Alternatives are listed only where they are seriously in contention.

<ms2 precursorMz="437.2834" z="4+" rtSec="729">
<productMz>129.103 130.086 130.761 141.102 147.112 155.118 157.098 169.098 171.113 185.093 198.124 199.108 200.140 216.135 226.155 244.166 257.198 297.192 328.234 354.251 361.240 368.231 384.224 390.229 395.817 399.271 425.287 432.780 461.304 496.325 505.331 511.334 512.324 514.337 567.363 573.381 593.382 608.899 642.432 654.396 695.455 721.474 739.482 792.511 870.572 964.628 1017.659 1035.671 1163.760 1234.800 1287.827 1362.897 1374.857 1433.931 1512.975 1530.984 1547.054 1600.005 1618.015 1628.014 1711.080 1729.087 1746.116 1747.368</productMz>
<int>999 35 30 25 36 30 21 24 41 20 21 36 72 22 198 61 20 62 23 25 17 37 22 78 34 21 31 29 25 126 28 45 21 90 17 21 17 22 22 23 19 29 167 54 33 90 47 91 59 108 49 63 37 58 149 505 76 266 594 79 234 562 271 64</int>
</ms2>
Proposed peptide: KSPAKAKAPKPKAAKPK, 99%
Modified residues: none | Formula: C80H144N24O19 | Calculated monoisotopic mass: 1745.1040 Da | Explained intensity: 68% | Cleavages seen: 14 of 16 | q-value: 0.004 | From protein: Histone H1.3 (H1-3, P16402) | Species: Homo sapiens | Measured neutral mass: 1745.104 Da
Peak annotations: 129.103 [y1-H2O+], 1618.015 [y16+], 1530.984 [y15+], 1746.116 [precursor+], 1600.005 [b16+], 226.155 [y2-H2O+], 739.482 [y7+], 496.325 [internal PAKAK], 1234.800 [y12+], 1035.671 [y10+], 514.337 [y5+], 964.628 [y9+], 1362.897 [y13+], 297.192 [internal PAK], 244.166 [y2+], 1163.760 [y11+], 1433.931 [y14+], 368.231 [internal PAKA], 1374.857 [b14+], 199.108 [b2-NH3+], 147.112 [y1+], 130.086 [y1-NH3+], 425.287 [y4-H2O+], 432.780 [precursor-H2O++++], 354.251 [y3-H2O+], 328.234 [internal KAK], 384.224 [b4+], 642.432 [y6+], 216.135 [b2+], 399.271 [internal AKAK], 198.124 [b2-H2O+], 157.098 [b3++], 512.324 [b5+], 567.363 [internal PAKAKA]

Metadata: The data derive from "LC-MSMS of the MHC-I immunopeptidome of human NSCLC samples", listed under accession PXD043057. Sample origin: Homo sapiens. Keep in mind that nobody digested this sample with a protease before measuring it. The mass spectrometer was orbitrap.